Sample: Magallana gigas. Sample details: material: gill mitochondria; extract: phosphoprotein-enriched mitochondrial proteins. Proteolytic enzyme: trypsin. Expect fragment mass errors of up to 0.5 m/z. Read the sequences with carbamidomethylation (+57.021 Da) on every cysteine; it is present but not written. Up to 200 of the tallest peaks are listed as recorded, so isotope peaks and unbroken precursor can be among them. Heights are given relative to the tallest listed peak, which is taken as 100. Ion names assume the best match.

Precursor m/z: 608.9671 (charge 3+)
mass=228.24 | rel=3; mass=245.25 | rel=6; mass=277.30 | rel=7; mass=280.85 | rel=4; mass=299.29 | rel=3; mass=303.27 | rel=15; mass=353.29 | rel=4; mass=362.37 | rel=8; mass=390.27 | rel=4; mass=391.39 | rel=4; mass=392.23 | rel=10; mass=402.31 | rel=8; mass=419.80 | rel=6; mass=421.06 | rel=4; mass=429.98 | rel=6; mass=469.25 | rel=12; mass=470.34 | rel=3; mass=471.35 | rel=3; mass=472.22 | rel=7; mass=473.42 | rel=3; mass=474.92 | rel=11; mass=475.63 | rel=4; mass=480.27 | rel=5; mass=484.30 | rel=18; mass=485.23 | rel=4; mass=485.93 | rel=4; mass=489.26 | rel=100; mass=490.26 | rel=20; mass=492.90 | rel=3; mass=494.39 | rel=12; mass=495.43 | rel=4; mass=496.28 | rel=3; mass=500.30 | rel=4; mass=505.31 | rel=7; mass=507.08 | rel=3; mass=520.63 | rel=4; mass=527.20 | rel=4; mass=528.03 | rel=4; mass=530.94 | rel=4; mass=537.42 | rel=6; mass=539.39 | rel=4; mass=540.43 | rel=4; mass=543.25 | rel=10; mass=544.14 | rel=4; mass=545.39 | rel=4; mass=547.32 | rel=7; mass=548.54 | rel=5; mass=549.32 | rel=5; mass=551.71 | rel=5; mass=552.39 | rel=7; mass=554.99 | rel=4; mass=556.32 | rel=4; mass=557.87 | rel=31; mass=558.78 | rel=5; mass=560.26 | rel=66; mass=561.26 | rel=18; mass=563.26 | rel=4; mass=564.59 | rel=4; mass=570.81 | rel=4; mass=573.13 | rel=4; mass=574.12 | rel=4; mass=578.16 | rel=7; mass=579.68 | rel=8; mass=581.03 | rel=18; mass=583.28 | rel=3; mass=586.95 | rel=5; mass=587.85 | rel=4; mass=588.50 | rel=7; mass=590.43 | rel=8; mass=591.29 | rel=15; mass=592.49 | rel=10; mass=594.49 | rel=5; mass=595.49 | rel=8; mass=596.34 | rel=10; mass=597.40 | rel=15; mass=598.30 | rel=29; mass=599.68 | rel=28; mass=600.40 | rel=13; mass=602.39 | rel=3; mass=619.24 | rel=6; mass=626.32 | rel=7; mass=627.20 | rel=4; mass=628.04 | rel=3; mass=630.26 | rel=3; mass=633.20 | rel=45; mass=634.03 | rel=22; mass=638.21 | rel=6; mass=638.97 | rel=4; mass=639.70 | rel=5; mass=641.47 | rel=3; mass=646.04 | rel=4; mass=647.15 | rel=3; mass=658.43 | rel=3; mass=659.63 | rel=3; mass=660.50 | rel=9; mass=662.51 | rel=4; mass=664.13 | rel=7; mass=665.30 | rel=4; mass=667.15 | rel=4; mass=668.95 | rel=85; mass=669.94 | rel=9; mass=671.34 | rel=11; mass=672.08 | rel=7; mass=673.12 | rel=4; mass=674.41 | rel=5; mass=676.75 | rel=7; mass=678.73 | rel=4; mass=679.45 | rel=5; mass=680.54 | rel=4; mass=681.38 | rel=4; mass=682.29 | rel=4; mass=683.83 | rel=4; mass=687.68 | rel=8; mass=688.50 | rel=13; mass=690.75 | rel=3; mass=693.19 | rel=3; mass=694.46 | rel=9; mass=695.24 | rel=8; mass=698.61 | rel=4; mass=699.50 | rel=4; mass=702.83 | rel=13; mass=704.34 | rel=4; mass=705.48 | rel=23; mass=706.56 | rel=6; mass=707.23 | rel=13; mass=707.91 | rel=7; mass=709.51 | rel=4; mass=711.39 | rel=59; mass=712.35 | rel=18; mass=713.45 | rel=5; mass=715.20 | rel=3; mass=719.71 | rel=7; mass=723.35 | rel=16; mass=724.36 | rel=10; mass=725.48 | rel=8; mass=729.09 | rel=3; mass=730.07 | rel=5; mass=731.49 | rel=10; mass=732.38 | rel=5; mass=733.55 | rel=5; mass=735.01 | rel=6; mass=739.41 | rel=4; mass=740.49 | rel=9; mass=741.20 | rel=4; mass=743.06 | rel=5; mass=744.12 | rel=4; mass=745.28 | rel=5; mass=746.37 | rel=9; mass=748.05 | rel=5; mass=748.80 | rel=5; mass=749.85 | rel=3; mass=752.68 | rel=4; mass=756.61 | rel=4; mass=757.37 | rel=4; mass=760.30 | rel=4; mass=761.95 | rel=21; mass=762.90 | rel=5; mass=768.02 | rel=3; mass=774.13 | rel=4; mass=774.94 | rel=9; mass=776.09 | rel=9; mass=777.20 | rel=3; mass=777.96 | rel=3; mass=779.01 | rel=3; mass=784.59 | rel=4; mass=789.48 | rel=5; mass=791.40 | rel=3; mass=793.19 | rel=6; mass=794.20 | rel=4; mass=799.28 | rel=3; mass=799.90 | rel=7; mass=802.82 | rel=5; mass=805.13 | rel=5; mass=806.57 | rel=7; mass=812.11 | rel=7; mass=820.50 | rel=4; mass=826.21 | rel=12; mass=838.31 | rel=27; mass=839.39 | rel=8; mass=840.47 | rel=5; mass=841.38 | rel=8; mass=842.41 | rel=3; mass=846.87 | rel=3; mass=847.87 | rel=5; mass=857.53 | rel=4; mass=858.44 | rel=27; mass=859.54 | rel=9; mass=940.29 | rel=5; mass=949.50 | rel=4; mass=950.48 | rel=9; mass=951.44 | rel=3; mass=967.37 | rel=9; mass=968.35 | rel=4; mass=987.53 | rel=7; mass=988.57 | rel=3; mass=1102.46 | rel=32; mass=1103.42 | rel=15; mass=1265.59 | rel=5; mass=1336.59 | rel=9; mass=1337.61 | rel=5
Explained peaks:
  303.27 y2
  469.25 b4
  470.34 b4 iso1
  484.30 y7 2+
  489.26 y3
  490.26 y3 iso1
  494.39 b8 2+
  557.87 y8 2+
  560.26 y4
  561.26 y4 iso1
  598.30 b5
  633.20 b10 2+
  668.95 b11 2+
  711.39 b6
  712.35 b6 iso1
  723.35 y5
  761.95 b12 2+
  826.21 b13 2+
  838.31 y6
  839.39 y6 iso1
  858.44 b7
  859.54 b7 iso1
  967.37 y7
  968.35 y7 iso1
  987.53 b8
  988.57 b8 iso1
  1102.46 b9
  1103.42 b9 iso1
  1265.59 b10
  1336.59 b11
  1337.61 b11 iso1
Leading candidate: INLQELFEDYAWQR
Probability: 99%
Competing matches: nothing close
PTMs: none
Molecular formula: C84H121N21O25
Precursor mass error: -2.6 ppm
Intensity explained: 43%
Cleavages seen: 10 of 13
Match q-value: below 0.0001
Residues whose order the peaks leave open: I1-Q4